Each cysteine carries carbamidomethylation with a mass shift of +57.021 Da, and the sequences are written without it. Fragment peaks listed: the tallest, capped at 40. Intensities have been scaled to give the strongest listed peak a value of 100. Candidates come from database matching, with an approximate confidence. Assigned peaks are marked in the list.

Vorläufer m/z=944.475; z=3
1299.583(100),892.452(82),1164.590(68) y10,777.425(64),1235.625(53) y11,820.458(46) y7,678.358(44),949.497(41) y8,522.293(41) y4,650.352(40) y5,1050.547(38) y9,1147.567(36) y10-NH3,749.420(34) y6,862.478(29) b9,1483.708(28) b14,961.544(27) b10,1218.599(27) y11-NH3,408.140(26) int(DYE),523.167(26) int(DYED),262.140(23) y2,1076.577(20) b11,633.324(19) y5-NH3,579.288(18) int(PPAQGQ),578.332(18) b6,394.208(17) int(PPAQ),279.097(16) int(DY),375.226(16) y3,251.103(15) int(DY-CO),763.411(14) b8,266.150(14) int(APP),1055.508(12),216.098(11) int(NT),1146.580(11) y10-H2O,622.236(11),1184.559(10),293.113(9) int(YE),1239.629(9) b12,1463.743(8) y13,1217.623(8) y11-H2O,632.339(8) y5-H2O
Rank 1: IAPPAQGQVVDYEDLANTEAVQFLDK
Posterior probability: 0.99
PTMs: none
Monoisotopic mass: 2830.4025 Da
Share of listed intensity explained: 72%
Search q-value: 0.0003
Residues whose order the peaks leave open: I1-Q6, G7-Q8, D25-K26

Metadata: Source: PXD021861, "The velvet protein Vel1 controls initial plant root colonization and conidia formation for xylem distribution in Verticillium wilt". The origin of the sample is Verticillium dahliae JR2. Sample details: strain: JR2; material: mycelium; medium: potato dextrose medium; time: 72 h growth; extract: GFP-Trap affinity pull-down. Digestion protease: trypsin. Note that the instrument was Q Exactive HF. Note that fragments of known charge are reported as if singly charged.